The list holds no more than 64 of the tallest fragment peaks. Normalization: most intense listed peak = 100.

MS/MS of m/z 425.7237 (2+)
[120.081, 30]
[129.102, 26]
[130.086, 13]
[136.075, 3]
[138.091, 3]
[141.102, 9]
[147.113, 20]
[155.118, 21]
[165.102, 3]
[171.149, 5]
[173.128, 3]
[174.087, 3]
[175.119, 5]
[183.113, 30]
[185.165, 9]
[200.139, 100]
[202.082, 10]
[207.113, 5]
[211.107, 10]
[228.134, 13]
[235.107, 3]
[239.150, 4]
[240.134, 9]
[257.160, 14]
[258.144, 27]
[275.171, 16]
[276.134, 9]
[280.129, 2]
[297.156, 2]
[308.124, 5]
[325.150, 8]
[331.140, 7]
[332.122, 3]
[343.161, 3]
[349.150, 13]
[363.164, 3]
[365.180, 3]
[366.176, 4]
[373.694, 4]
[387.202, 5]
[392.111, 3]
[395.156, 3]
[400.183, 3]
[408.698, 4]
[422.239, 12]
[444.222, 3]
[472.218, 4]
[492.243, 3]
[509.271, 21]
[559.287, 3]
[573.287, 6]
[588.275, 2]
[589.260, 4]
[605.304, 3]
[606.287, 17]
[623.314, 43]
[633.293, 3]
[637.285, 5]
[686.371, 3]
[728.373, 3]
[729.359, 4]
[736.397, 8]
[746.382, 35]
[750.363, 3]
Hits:
1. NLNSFQK (0.99)
Modifications: none
Molecular formula: C37H59N11O12
Theoretical neutral mass: 849.4345 Da
Bonds covered: 6 of 6
Precursor neutral mass: 849.433 Da
Residues the ladder does not order: none
What each peak is: y1 = 147.11, y2 = 275.17, y3 = 422.24, y4 = 509.27, y5 = 623.31, y6 = 736.40, b2 = 228.13, y1-H2O = 129.10, y1-NH3 = 130.09, y2-H2O = 257.16, y2-NH3 = 258.14, y4-NH3 = 492.24, y5-H2O = 605.30, y5-NH3 = 606.29, b2-NH3 = 211.11, b3-NH3 = 325.15, a2 = 200.14, internal NS-CO = 174.09, internal NS = 202.08, internal SF-CO = 207.11, internal SF = 235.11, internal FQ = 276.13, internal NSF-H2O = 331.14, internal NSF = 349.15, internal SFQ = 363.16, immonium F = 120.08

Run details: Species of origin: Marchantia polymorpha. The sample was digested using trypsin. MS instrument: Orbitrap Exploris 480 | fragmentation: HCD.